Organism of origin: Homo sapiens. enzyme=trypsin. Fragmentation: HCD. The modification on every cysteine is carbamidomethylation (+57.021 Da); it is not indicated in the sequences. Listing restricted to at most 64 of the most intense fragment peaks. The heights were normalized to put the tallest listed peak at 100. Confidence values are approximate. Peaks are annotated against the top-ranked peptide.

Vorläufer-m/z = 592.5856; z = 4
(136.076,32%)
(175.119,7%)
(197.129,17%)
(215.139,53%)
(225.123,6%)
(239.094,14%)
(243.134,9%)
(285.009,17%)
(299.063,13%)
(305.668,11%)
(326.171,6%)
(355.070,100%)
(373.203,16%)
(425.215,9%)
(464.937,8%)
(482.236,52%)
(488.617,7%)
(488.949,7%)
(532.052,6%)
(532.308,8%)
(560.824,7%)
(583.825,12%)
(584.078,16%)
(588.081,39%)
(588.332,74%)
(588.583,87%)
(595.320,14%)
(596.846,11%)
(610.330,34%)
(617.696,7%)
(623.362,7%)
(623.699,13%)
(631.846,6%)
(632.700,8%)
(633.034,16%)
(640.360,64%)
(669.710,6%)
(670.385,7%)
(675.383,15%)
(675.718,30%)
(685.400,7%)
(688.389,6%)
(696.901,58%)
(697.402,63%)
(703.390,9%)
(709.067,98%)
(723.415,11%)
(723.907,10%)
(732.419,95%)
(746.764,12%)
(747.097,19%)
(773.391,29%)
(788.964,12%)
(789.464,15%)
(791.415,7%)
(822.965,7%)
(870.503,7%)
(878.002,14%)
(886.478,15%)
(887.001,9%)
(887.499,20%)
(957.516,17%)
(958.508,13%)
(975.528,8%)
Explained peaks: {"y1": 175.119, "y3": 425.215, "y4": 482.236, "y5": 595.320, "y6": 723.415, "y10^2": 596.846, "y11^2": 640.360, "y12^2": 696.901, "y12^3": 464.937, "y13^2": 732.419, "y13^3": 488.617, "y14^2": 788.964, "y15^2": 870.503, "y16^3": 632.700, "y17^3": 675.383, "y18^3": 709.067, "y18^4": 532.052, "y19^3": 746.764, "b2": 243.134, "b6": 791.415, "b8": 975.528, "b10^2": 588.332, "b14^2": 822.965, "b15^2": 887.001, "y11-NH3^2": 631.846, "y12-NH3^2": 688.389, "y13-NH3^2": 723.907, "b2-H2O": 225.123, "b3-H2O": 326.171, "b5-H2O": 610.330, "b5-H2O^2": 305.668, "b6-H2O": 773.391, "b7-H2O": 886.478, "b8-H2O": 957.516, "b8-NH3": 958.508, "b15-H2O^2": 878.002, "a2": 215.139, "precursor-H2O^4": 588.081, "immonium Y": 136.076, "y13^3 13C": 488.949, "y18^4 13C": 532.308, "y16^3 13C": 633.034, "y17^3 13C": 675.718, "y12^2 13C": 697.402, "y19^3 13C": 747.097, "y14^2 13C": 789.464}
Proposed peptides:
* ELTQRYLALSARLEKLGYSR (0.99)
Modified residues: none | Elemental formula: C105H175N31O31 | Backbone bonds with an ion: 15 of 19 | From protein: Speriolin-like protein (SPATC1L, Q9H0A9) | Location: 249-268 | Precursor neutral mass: 2366.313 Da | Order not shown by the fragments: A11-E14, Y18-S19